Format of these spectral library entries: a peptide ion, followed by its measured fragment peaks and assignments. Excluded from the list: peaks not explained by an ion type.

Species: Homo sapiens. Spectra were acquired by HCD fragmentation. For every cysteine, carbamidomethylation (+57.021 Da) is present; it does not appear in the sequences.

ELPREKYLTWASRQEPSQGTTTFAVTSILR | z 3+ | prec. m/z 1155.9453
Mz: 101.072 | ab: 6 | id: immonium Q
Mz: 157.098 | ab: 4 | id: internal-PS-CO
Mz: 167.082 | ab: 3 | id: internal-PS-H2O
Mz: 175.120 | ab: 9 | id: y(1)
Mz: 185.093 | ab: 6 | id: internal-PS
Mz: 230.115 | ab: 14 | id: internal-QE-CO
Mz: 240.099 | ab: 10 | id: internal-QE-H2O
Mz: 258.110 | ab: 19 | id: internal-QE
Mz: 288.204 | ab: 8 | id: y(2)
Mz: 295.142 | ab: 13 | id: internal-PSQ-H2O
Mz: 313.152 | ab: 17 | id: internal-PSQ
Mz: 355.163 | ab: 3 | id: internal-QEP
Mz: 370.174 | ab: 5 | id: internal-PSQG
Mz: 401.289 | ab: 3 | id: y(3)
Mz: 442.195 | ab: 4 | id: internal-QEPS
Mz: 471.222 | ab: 4 | id: internal-PSQGT
Mz: 488.322 | ab: 7 | id: y(4)
Mz: 589.370 | ab: 19 | id: y(5)
Mz: 688.439 | ab: 11 | id: y(6)
Mz: 688.883 | ab: 3 | id: y(13)-H2O++
Mz: 697.889 | ab: 4 | id: y(13)++
Mz: 759.477 | ab: 16 | id: y(7)
Mz: 780.927 | ab: 11 | id: y(15)-H2O++
Mz: 781.425 | ab: 14 | id: y(15)-NH3++
Mz: 789.932 | ab: 100 | id: y(15)++
Mz: 906.546 | ab: 15 | id: y(8)
Mz: 909.478 | ab: 55 | id: y(17)-H2O++
Mz: 918.484 | ab: 31 | id: y(17)++
Mz: 1007.594 | ab: 15 | id: y(9)
Mz: 1108.643 | ab: 16 | id: y(10)
Mz: 1209.691 | ab: 8 | id: y(11)
Mz: 1266.713 | ab: 28 | id: y(12)
Mz: 1394.775 | ab: 4 | id: y(13)
Mz: 1481.806 | ab: 4 | id: y(14)
Mz: 1578.858 | ab: 17 | id: y(15)
Mz: 1835.962 | ab: 4 | id: y(17)
Assignment confidence: secure

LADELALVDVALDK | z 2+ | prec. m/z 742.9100
Mz: 102.055 | ab: 21 | id: immonium E
Mz: 129.102 | ab: 100 | id: y(1)-H2O
Mz: 130.087 | ab: 38 | id: y(1)-NH3
Mz: 147.113 | ab: 61 | id: y(1)
Mz: 157.134 | ab: 84 | id: a(2)
Mz: 185.129 | ab: 86 | id: b(2)
Mz: 262.140 | ab: 49 | id: y(2)
Mz: 286.140 | ab: 34 | id: internal-DVA
Mz: 298.212 | ab: 20 | id: internal-LAL
Mz: 300.155 | ab: 82 | id: b(3)
Mz: 314.174 | ab: 31 | id: internal-ELA
Mz: 316.114 | ab: 43 | id: internal-ADE
Mz: 328.188 | ab: 21 | id: internal-LVD
Mz: 358.159 | ab: 53 | id: internal-DEL
Mz: 375.224 | ab: 46 | id: y(3)
Mz: 385.209 | ab: 19 | id: internal-VDVA
Mz: 399.223 | ab: 61 | id: internal-ALVD
Mz: 429.198 | ab: 69 | id: b(4)
Mz: 446.260 | ab: 61 | id: y(4)
Mz: 545.331 | ab: 52 | id: y(5)
Mz: 660.358 | ab: 47 | id: y(6)
Mz: 759.428 | ab: 49 | id: y(7)
Mz: 872.512 | ab: 37 | id: y(8)
Mz: 943.549 | ab: 66 | id: y(9)
Mz: 1056.632 | ab: 21 | id: y(10)
Assignment confidence: probable

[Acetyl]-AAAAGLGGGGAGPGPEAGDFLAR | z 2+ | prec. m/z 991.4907
Mz: 102.056 | ab: 3 | id: immonium E
Mz: 175.119 | ab: 12 | id: y(1)
Mz: 185.093 | ab: 13 | id: b(2)
Mz: 185.128 | ab: 5 | id: internal-LA
Mz: 200.103 | ab: 20 | id: internal-AAG
Mz: 246.156 | ab: 11 | id: y(2)
Mz: 256.129 | ab: 33 | id: b(3)
Mz: 283.140 | ab: 4 | id: internal-GAGP
Mz: 299.172 | ab: 5 | id: a(4)
Mz: 327.167 | ab: 36 | id: b(4)
Mz: 359.241 | ab: 5 | id: y(3)
Mz: 384.188 | ab: 100 | id: b(5)
Mz: 497.272 | ab: 33 | id: b(6)
Mz: 506.309 | ab: 6 | id: y(4)
Mz: 554.291 | ab: 18 | id: b(7)
Mz: 565.282 | ab: 3 | id: y(11)++
Mz: 593.799 | ab: 4 | id: y(12)++
Mz: 668.336 | ab: 14 | id: b(9)
Mz: 678.358 | ab: 6 | id: y(6)
Mz: 725.357 | ab: 6 | id: b(10)
Mz: 734.354 | ab: 4 | id: y(17)-H2O++
Mz: 749.389 | ab: 4 | id: y(7)
Mz: 975.489 | ab: 11 | id: y(9)
Mz: 982.485 | ab: 10 | id: prec-H2O++
Mz: 1129.565 | ab: 36 | id: y(11)
Mz: 1186.587 | ab: 48 | id: y(12)
Mz: 1257.618 | ab: 4 | id: y(13)
Mz: 1314.644 | ab: 5 | id: y(14)
Mz: 1315.655 | ab: 6 | id: y(14) isotope
Mz: 1371.671 | ab: 6 | id: y(15)
Mz: 1428.682 | ab: 16 | id: y(16)
Mz: 1485.709 | ab: 37 | id: y(17)
Assignment confidence: secure